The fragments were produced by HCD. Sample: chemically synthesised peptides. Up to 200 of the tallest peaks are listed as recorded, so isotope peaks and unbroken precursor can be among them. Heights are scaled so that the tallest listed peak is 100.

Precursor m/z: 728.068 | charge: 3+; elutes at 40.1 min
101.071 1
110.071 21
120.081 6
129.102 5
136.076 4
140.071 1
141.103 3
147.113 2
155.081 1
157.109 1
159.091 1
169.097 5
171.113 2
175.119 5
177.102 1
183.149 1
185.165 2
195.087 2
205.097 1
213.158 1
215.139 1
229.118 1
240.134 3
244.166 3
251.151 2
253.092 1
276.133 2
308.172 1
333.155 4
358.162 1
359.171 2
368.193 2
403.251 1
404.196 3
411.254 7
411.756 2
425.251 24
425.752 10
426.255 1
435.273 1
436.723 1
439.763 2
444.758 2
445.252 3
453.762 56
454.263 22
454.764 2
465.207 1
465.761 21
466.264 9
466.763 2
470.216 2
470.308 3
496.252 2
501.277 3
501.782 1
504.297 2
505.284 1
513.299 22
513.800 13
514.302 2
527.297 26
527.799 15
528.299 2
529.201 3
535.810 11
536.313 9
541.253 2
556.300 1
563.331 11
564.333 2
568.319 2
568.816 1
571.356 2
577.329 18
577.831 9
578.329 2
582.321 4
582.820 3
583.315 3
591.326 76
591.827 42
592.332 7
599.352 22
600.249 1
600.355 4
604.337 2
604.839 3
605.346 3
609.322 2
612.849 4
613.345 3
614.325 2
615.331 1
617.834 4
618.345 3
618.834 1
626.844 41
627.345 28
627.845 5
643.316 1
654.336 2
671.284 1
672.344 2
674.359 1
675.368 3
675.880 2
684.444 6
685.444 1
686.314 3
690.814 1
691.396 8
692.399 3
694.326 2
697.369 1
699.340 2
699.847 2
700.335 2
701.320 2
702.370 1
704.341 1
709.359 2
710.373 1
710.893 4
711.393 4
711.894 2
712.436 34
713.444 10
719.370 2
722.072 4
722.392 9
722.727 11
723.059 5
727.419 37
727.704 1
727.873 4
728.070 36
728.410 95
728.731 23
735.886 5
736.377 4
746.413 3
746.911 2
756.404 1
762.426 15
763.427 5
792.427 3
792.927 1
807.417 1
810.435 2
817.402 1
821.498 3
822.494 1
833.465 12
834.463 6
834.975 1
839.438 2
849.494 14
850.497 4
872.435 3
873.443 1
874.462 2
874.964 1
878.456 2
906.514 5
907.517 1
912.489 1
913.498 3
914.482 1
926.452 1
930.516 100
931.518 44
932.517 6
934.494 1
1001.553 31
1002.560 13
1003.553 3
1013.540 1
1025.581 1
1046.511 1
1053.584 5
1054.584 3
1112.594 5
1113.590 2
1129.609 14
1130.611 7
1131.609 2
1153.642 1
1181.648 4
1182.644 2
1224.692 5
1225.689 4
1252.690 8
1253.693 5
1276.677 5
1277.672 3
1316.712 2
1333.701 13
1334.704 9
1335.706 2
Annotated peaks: 175.119 y1 | 435.273 y3 | 563.331 y5 | 691.396 y6 | 762.426 y7 | 833.465 y8 | 930.516 y9 | 465.761 y9(2+) | 1001.553 y10 | 501.277 y10(2+) | 1129.609 y11 | 1276.677 y12 | 1333.701 y13 | 735.886 y14(2+) | 792.427 y15(2+) | 1013.540 y19(2+) | 470.308 b4 | 599.352 b5 | 712.436 b6 | 849.494 b7 | 425.251 b7(2+) | 906.514 b8 | 453.762 b8(2+) | 1053.584 b9 | 527.297 b9(2+) | 1181.648 b10 | 591.326 b10(2+) | 1252.690 b11 | 626.844 b11(2+) | 675.368 b12(2+) | 710.893 b13(2+) | 746.413 b14(2+) | 810.435 b15(2+) | 874.462 b17(2+) | 157.109 y1-H2O | 674.359 y6-NH3 | 913.498 y9-NH3 | 1112.594 y11-NH3 | 582.321 b5-NH3 | 444.758 b8-H2O(2+) | 445.252 b8-NH3(2+) | 617.834 b11-H2O(2+) | 702.370 b13-NH3(2+) | 571.356 a5 | 684.444 a6 | 821.498 a7 | 1153.642 a10 | 1224.692 a11 | 722.072 precursor-H2O(3+) | 722.392 precursor-NH3(3+) | 728.070 precursor(3+) | 141.103 int AP-CO | 169.097 int AP | 177.102 int GF-CO | 185.165 int LV-CO | 195.087 int HG | 205.097 int GF | 213.158 int LV | 215.139 int TL | 229.118 int VE | 240.134 int APA | 251.151 int LH | 276.133 int FQ | 308.172 int LHG | 333.155 int GFQ | 368.193 int QAPA | 404.196 int GFQA | 470.216 int HGFQ | 496.252 int PAAQGA | 101.071 Q immonium | 110.071 H immonium | 120.081 F immonium | 425.752 b7(2+) isotope | 426.255 b7(2+) 2nd isotope | 454.263 b8(2+) isotope | 454.764 b8(2+) 2nd isotope | 466.264 y9(2+) isotope | 466.763 y9(2+) 2nd isotope | 501.782 y10(2+) isotope | 527.799 b9(2+) isotope | 528.299 b9(2+) 2nd isotope | 564.333 y5 isotope | 591.827 b10(2+) isotope | 592.332 b10(2+) 2nd isotope | 600.355 b5 isotope | 627.345 b11(2+) isotope | 627.845 b11(2+) 2nd isotope | 685.444 a6 isotope | 692.399 y6 isotope | 711.393 b13(2+) isotope | 711.894 b13(2+) 2nd isotope | 713.444 b6 isotope | 722.727 precursor-NH3(3+) isotope | 723.059 precursor-NH3(3+) 2nd isotope | 746.911 b14(2+) isotope | 763.427 y7 isotope | 792.927 y15(2+) isotope | 822.494 a7 isotope | 834.463 y8 isotope | 850.497 b7 isotope | 874.964 b17(2+) isotope | 907.517 b8 isotope | 931.518 y9 isotope | 932.517 y9 2nd isotope | 1002.560 y10 isotope | 1054.584 b9 isotope | 1113.590 y11-NH3 isotope | 1130.611 y11 isotope | 1131.609 y11 2nd isotope | 1182.644 b10 isotope | 1225.689 a11 isotope | 1253.693 b11 isotope | 1277.672 y12 isotope | 1334.704 y13 isotope | 1335.706 y13 2nd isotope
Best candidate: RTLVELHGFQAPAAQGAFLR 99%
Measured neutral mass: 2181.182 Da
Residues the ladder does not order: T2-V4, G16-A17, F18-L19